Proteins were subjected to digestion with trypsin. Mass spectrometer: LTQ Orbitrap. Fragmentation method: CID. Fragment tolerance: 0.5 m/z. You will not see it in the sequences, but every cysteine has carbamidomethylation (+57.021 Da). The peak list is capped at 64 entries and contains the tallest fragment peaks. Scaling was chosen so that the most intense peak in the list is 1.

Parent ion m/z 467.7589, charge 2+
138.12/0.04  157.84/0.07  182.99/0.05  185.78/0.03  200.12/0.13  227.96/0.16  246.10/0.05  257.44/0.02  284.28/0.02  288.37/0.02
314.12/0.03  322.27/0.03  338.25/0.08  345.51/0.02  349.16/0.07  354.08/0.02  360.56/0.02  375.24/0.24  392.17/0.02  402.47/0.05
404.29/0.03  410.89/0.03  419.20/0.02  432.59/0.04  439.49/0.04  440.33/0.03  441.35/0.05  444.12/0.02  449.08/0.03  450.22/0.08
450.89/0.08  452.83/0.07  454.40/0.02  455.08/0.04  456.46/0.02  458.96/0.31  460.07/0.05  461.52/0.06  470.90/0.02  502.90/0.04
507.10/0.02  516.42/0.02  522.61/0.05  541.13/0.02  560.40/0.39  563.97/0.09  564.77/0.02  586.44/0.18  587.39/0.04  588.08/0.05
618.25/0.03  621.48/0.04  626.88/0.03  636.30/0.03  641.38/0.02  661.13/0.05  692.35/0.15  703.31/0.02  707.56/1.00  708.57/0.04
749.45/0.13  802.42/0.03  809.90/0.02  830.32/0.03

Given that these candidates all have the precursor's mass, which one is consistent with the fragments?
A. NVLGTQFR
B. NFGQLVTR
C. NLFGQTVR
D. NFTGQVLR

C, peptide NLFGQTVR.

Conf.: secure, 98%
Assigned peaks: [(707.56, "y6"), (560.40, "y5"), (458.96, "parent-H2O²⁺"), (375.24, "b3 or y3"), (227.96, "b2"), (200.12, "a2"), (708.57, "y6 13C"), (802.42, "y7-H2O")]